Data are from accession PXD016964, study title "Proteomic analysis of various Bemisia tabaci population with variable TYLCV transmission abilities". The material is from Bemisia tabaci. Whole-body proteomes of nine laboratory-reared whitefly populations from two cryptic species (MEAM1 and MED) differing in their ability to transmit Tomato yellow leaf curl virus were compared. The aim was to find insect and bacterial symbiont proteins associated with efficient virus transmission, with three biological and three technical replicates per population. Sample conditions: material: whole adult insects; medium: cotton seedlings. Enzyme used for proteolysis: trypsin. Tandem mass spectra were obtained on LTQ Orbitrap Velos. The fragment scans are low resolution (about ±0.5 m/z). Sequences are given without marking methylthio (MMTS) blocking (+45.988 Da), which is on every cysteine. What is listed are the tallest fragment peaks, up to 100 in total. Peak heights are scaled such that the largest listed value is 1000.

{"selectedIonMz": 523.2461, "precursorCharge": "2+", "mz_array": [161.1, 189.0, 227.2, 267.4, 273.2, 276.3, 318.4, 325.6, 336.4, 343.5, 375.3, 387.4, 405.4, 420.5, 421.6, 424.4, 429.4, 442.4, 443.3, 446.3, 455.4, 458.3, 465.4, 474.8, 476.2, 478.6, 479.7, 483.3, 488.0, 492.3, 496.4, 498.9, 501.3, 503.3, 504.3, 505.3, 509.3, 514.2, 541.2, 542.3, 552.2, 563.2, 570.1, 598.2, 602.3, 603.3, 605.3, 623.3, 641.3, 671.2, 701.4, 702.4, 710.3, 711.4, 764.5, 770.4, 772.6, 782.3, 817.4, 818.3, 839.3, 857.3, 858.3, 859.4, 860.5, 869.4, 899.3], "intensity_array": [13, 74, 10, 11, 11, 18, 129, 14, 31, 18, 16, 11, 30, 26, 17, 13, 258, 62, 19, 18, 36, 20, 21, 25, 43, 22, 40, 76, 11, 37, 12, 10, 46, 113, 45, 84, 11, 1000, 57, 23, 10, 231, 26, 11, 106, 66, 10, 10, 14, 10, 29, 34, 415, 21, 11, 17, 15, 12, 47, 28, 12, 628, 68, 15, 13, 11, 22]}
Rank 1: STFFSAEEK
Assignment confidence: near certain
Also possible: none
Elemental formula: C47H68N10O17
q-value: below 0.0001
Protein match: Uncharacterized protein (BEMITA_LOCUS8091, A0A9P0AEW0)
Species: Bemisia tabaci
Order not fixed by the main ion series: A6-E8
Fragment assignments: b2 (189.0); y7 2+ (429.4); y4-H2O (458.3); y4 (476.2); y8 2+ (479.7); b4 (483.3); prec-H2O 2+ (514.2); y5 (563.2); b5 (570.1); y6 (710.3); y6 isotope (711.4); y7 (857.3); y7 isotope (858.3); b8 (899.3)